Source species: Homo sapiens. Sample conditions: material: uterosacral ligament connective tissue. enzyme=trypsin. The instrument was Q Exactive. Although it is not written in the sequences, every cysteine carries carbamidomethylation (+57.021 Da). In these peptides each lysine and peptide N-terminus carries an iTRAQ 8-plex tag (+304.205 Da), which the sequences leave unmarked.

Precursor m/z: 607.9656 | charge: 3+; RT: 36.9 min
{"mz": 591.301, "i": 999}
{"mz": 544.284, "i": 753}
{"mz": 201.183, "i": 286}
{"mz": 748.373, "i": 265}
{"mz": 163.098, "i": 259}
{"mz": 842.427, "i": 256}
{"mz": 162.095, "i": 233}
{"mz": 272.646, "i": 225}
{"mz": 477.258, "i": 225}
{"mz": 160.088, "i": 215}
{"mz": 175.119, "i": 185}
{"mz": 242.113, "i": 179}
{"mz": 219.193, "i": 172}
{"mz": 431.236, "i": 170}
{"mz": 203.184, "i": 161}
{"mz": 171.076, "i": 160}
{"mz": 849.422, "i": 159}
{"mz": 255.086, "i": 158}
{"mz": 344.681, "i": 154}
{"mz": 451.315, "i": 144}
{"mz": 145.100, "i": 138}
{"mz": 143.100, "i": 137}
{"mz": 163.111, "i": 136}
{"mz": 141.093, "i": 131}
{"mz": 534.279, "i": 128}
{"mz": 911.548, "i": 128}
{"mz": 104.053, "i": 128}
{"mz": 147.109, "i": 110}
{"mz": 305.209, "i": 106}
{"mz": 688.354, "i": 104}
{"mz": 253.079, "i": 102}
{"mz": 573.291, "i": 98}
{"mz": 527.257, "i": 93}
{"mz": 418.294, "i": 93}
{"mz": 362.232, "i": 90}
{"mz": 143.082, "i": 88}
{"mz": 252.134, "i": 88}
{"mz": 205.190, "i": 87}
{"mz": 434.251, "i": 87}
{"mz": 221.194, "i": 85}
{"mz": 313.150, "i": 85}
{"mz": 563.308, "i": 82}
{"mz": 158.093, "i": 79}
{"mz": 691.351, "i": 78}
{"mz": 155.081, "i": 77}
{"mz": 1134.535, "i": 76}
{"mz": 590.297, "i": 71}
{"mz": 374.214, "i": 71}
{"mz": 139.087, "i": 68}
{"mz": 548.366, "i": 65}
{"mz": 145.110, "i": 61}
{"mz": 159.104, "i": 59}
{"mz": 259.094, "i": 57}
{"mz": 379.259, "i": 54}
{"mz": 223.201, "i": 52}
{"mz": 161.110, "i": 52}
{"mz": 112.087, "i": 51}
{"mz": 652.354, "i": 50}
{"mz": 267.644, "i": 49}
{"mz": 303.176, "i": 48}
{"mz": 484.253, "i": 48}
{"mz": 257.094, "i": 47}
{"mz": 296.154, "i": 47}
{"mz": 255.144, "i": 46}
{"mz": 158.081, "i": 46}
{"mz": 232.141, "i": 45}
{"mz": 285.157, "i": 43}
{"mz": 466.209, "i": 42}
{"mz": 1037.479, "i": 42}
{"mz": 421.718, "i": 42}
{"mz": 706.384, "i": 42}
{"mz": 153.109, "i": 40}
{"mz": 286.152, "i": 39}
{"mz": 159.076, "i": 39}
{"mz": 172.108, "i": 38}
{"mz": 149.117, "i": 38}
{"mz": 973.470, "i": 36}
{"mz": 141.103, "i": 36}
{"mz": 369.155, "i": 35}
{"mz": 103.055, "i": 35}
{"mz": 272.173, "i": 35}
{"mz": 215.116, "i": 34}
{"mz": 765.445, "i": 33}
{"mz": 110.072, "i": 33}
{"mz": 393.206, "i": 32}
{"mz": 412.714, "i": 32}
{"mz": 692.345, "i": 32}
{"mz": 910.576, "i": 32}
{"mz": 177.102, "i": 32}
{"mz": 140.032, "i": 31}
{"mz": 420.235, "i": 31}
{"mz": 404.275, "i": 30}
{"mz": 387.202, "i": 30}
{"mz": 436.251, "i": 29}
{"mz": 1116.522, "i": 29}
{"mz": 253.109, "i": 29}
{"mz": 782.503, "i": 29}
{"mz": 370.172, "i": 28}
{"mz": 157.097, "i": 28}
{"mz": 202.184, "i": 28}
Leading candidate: GDGGPPGMTGFP[Oxidation]GAAGR (very high)
PTMs: oxidation on P12; Elemental formula: C70[13C]7H120N23[15N]O25S; Calculated mass: 1820.8782 Da; Share of listed intensity explained: 52%; Precursor neutral mass: 1820.875 Da; Residues whose order the peaks leave open: none
Assigned peaks: y1 = 175.119 | y2 = 232.141 | y3 = 303.176 | y4 = 374.214 | y5 = 431.236 | y6 = 544.284 | y6^2 = 272.646 | y7 = 691.351 | y8 = 748.373 | y9 = 849.422 | y11 = 1037.479 | y12 = 1134.535 | b1 = 362.232 | b2 = 477.258 | b3 = 534.279 | b4 = 591.301 | b5 = 688.354 | b7 = 842.427 | b8 = 973.470 | y1-NH3 = 158.093 | y2-NH3 = 215.116 | y3-NH3 = 286.152 | y6-NH3 = 527.257 | y12-H2O = 1116.522 | b4-H2O = 573.291 | a4 = 563.308 | int(AA) = 143.082 | int(GP) = 155.081 | int(TG) = 159.076 | int(P[Oxidation]G) = 171.076 | int(P[Oxidation]GA) = 242.113 | int(GPP) = 252.134 | int(P[Oxidation]GAA) = 313.150 | int(P[Oxidation]GAAG) = 370.172 | immonium M = 104.053 | immonium R-NH3 = 112.087